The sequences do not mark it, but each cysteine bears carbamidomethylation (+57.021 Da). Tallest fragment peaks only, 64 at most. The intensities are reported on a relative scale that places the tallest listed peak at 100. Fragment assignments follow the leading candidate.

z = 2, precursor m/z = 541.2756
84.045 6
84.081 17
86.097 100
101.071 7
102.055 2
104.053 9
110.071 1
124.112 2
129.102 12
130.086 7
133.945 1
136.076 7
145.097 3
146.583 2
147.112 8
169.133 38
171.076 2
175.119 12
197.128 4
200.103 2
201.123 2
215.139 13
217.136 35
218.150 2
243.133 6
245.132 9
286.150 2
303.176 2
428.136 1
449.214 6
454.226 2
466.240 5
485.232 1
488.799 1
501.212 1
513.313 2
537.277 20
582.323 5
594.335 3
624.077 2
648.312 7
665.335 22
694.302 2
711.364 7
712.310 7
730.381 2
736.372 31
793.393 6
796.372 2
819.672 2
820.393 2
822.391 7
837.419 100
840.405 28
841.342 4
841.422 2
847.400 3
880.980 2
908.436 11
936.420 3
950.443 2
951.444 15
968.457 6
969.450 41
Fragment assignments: 175.119 [y1] | 303.176 [y2] | 466.240 [y3] | 537.277 [y4] | 665.335 [y5] | 736.372 [y6] | 837.419 [y7] | 968.457 [y8] | 245.132 [b2] | 286.150 [y2-NH3] | 449.214 [y3-NH3] | 648.312 [y5-NH3] | 820.393 [y7-NH3] | 950.443 [y8-H2O] | 217.136 [a2] | 200.103 [internal AQ] | 84.045 [Imm-Q-NH3] | 86.097 [Imm-L/I] | 101.071 [Imm-Q] | 104.053 [Imm-M] | 136.076 [Imm-Y]
Assignment: IMTAQAYQR
Match probability: 99%
Alternatives: n/a
Modified residues: none | Theoretical neutral mass: 1080.5386 Da | Intensity explained: 58% | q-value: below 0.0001 | Observed mass: 1080.537 Da | Order taken from the database: none

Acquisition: Biological source: Schistosoma mansoni. Recorded for this sample: material: esophageal fragment of adult worm; time: adult, 45 days after mouse infection. Protease used: trypsin. The spectra were recorded on Q Exactive HF.